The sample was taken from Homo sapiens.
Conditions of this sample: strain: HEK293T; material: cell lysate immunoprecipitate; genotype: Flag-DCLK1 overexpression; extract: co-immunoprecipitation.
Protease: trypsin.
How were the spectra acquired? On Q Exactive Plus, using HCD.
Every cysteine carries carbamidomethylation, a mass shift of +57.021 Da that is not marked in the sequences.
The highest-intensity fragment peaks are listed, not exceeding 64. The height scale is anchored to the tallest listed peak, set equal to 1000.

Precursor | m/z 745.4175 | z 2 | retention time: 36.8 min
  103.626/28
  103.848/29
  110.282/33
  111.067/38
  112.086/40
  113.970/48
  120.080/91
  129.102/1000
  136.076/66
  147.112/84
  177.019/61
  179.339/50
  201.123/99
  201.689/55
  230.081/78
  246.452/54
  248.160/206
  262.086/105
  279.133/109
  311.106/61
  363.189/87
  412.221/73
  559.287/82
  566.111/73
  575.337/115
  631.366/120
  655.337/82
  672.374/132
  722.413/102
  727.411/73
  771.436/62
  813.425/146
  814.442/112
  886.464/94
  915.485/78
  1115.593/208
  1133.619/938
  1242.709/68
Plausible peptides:
* DLKPSNIFLVDTK, probability 0.99
Chemical formula: C68H112N16O21; Bond coverage: 8 of 12; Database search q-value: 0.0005; Taxon: Homo sapiens
Labelled peaks: 120.080 = F immonium, 129.102 = y1-18, 147.112 = y1, 201.123 = a2, 248.160 = y2, 363.189 = y3, 412.221 = internal PSNI, 559.287 = internal PSNIF, 575.337 = y5, 631.366 = y11(2+), 655.337 = b6, 672.374 = b12(2+), 722.413 = y6, 915.485 = b8, 1115.593 = y10-18, 1133.619 = y10